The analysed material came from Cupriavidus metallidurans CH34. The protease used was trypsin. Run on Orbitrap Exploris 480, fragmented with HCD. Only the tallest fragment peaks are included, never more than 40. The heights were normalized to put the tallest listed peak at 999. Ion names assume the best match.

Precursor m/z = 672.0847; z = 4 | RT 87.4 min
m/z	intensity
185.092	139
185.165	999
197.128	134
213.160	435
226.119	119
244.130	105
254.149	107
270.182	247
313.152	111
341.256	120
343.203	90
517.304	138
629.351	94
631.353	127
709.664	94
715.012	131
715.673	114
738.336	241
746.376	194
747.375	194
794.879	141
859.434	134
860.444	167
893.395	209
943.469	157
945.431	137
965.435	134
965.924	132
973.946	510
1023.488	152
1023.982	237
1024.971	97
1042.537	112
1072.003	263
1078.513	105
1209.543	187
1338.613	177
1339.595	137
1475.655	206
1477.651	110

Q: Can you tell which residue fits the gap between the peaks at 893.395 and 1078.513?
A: Measured gap 185.118 versus residue mass 185.116: a match to lysine (K) with carbamidomethylation.

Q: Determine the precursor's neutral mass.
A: Multiplying (m/z − 1.00728) by 4 gives a neutral mass of 2684.310 Da.

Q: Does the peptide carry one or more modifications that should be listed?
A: Reportable modification: yes; carbamidomethylation on K17.

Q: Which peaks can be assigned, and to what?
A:
- 185.092: internal SP
- 185.165: a2
- 197.128: internal PV
- 213.160: b2
- 226.119: internal GVS-H2O
- 244.130: internal GVS
- 254.149: internal PVG
- 270.182: b3
- 715.012: y18³⁺
- 738.336: y11²⁺
- 794.879: y12²⁺
- 893.395: y7
- 945.431: y15²⁺
- 965.435: y16-NH3²⁺
- 973.946: y16²⁺
- 1023.488: y17²⁺
- 1023.982: y17²⁺ iso1
- 1072.003: y18²⁺
- 1078.513: y8
- 1209.543: y9
- 1338.613: y10
- 1475.655: y11

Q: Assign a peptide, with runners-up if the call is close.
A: LVGVSSPVGTAELHEMK[Carbamidomethyl]MENNVMR (highly likely)